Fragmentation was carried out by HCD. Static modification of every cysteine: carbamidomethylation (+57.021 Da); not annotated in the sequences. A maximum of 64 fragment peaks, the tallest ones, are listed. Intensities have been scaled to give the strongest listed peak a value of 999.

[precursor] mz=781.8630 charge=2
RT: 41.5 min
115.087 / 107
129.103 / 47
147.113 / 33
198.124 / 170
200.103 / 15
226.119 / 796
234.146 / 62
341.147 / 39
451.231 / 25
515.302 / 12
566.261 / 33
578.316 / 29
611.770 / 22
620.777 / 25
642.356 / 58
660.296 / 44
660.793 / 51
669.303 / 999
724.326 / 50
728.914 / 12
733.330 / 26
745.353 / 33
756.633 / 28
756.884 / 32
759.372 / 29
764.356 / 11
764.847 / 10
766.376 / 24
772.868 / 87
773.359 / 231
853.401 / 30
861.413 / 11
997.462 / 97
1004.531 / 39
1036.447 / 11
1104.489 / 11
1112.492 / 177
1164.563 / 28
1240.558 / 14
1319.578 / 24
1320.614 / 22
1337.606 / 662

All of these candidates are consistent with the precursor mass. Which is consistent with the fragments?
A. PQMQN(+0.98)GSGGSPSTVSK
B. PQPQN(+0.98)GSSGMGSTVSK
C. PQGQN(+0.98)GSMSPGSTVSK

PQPQN(+0.98)GSSGMGSTVSK, listed as B. Matched ions (b and y): 6 for A, 15 for B and 7 for C.

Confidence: 99%
Peak labels: 147.113 is y1, 234.146 is y2, 578.316 is y6, 766.376 is y8, 853.401 is y9, 997.462 is y11, 1112.492 is y12, 1240.558 is y13, 620.777 is y13++, 1337.606 is y14, 669.303 is y14++, 733.330 is y15++, 226.119 is b2, 451.231 is b4, 566.261 is b5, 129.103 is y1-H2O, 611.770 is y13-H2O++, 1319.578 is y14-H2O, 660.296 is y14-H2O++, 660.793 is y14-NH3++, 724.326 is y15-H2O++, 198.124 is a2, 341.147 is internal PQN(+0.98)